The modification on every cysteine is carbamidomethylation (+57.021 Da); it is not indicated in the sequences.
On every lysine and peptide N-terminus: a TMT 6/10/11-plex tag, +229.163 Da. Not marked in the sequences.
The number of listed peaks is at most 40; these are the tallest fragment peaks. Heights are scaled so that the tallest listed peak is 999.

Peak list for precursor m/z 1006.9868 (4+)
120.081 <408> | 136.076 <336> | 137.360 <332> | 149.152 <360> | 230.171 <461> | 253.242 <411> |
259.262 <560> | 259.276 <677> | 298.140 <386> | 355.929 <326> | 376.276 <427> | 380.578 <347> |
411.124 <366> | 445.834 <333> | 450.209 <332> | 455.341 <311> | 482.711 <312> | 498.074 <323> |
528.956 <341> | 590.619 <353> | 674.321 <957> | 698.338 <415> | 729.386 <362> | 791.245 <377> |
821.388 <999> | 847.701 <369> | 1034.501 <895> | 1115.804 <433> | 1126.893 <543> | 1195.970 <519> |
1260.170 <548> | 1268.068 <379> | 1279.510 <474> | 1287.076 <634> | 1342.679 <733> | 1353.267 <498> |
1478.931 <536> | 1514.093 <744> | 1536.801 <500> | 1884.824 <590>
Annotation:
y(1) +K	376.28
y(9)	1342.68
y(11) +PP	1536.80
b(4)	674.32
b(5) +F	821.39
b(7) +VN	1034.50
int(PEA)	298.14
immonium F	120.08
tag ion	230.17
Rank 1: EEADFVNFMNDPQNPGAAPSQPPPEAPEEQWK (tentative, 60%)
Observed mass: 4023.918 Da

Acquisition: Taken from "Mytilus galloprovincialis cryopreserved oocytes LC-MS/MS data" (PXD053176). This sample is of Mytilus galloprovincialis origin. Sample conditions: material: oocytes; multiplexed conditions: seawater control, DMSO 1.5 M, ethylene glycol 1.5 M, each cryoprotectant with flash freezing or monitored slow freezing; fraction: 3. Peptides were generated by digestion with trypsin. Tandem mass spectra were obtained on LTQ Orbitrap Elite.